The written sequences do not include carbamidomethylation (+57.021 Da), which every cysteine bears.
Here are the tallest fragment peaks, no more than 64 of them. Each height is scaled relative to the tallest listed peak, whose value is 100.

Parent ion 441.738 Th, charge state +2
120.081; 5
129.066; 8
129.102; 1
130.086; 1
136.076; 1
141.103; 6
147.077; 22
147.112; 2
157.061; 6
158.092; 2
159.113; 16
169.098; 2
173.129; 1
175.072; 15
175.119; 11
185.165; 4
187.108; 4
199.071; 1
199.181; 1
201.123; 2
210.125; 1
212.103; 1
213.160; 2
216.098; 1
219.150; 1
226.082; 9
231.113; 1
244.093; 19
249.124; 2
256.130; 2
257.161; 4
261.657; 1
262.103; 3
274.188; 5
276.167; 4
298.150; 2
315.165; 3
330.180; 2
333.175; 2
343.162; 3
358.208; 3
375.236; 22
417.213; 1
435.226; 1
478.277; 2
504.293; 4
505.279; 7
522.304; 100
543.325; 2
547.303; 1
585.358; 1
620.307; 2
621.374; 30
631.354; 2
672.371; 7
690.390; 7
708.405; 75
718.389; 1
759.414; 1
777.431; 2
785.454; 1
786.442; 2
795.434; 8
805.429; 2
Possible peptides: {"SSSVFTVR": "high"}
Modifications: none | Chemical formula: C38H63N11O13 | Theoretical neutral mass: 881.4607 Da | Backbone bonds with an ion: 7 of 7 | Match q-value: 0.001 | Measured neutral mass: 881.461 Da | Order not fixed by the main ion series: none
Peak identities: 120.081 imm. F; 147.077 a2; 157.061 b2-H2O; 158.092 y1-NH3; 159.113 internal SV-CO; 169.098 internal SV-H2O; 173.129 internal TV-CO; 175.072 b2; 175.119 y1; 187.108 internal SV; 201.123 internal TV; 231.113 internal FT-H2O; 244.093 b3-H2O; 249.124 internal FT; 257.161 y2-NH3; 261.657 y4(2+); 262.103 b3; 274.188 y2; 343.162 b4-H2O; 358.208 y3-NH3; 375.236 y3; 435.226 internal SVFT; 504.293 y4-H2O; 505.279 y4-NH3; 522.304 y4; 621.374 y5; 690.390 y6-H2O; 708.405 y6; 777.431 y7-H2O; 795.434 y7

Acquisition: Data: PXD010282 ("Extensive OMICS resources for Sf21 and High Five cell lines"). Organisms in this study: Spodoptera frugiperda and Trichoplusia ni. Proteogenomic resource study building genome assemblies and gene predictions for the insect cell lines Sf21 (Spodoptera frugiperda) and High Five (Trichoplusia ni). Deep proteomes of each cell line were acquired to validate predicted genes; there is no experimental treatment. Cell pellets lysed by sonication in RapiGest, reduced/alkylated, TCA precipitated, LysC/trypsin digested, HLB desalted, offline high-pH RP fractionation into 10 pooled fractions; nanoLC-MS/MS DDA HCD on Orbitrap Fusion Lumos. Recorded for this sample: strain: High Five; material: cells; extract: tryptic peptides, high pH reversed-phase prefractionated; method: MaxQuant Andromeda peak list, HCD FTMS. Cleavage enzyme: trypsin. Fragments with a clear isotope pattern were recalculated as singly charged ions.